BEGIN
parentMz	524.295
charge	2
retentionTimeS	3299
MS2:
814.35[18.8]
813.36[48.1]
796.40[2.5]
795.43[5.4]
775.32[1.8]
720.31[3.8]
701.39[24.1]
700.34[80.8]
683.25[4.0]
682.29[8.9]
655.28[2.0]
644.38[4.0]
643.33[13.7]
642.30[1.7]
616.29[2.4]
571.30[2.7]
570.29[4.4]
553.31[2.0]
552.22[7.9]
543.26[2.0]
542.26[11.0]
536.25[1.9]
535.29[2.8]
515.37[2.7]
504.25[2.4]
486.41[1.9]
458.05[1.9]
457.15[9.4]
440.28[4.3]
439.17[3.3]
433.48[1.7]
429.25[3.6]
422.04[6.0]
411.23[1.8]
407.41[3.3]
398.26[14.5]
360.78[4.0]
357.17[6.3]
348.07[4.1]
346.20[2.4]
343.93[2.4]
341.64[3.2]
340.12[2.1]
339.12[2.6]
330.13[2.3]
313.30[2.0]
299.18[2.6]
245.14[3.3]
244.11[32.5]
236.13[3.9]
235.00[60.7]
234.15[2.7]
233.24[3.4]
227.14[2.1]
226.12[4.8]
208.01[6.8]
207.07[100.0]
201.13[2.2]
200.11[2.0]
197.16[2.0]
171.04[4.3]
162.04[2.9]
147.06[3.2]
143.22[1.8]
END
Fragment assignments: y1 at 147.06, y2 at 244.11, y3 at 357.17, y5 at 542.26, y6 at 643.33, y7 at 700.34, y8 at 813.36, b2 at 235.00, b3 at 348.07, y2-H2O at 226.12, y3-H2O at 339.12, y7-H2O at 682.29, y8-H2O at 795.43, y8-H2O^2 at 398.26, b3-H2O at 330.13, a2 at 207.07, y5 M+1 at 543.26, y6 M+1 at 644.38, y7 M+1 at 701.39, y8 M+1 at 814.35
Candidate peptides:
1. SFIGTGQLPK (prob. 99%)
Elemental formula: C48H78N12O14; Intensity explained: 76%; Protein match: Serine--tRNA ligase (serS, D6GTM0); Position in protein: 204-213; Stretches of unproven order: S1-F2, G6-Q7

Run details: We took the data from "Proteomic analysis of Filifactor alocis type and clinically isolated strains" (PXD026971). The analysed material came from Filifactor alocis. The study compares the whole proteomes of a Filifactor alocis reference strain and nine clinical oral isolates by label-free quantification, in triplicate cultures per strain. Strains carrying the RTX toxin gene ftxA are compared with strains lacking it. The sample: material: cells; medium: fastidious anaerobe agar; time: 3 days; extract: tryptic digest (PreOmics iST). The peptides result from digestion with trypsin. The instrument was Orbitrap Fusion, and the fragmentation method was HCD. Fragment tolerance: 0.5 m/z.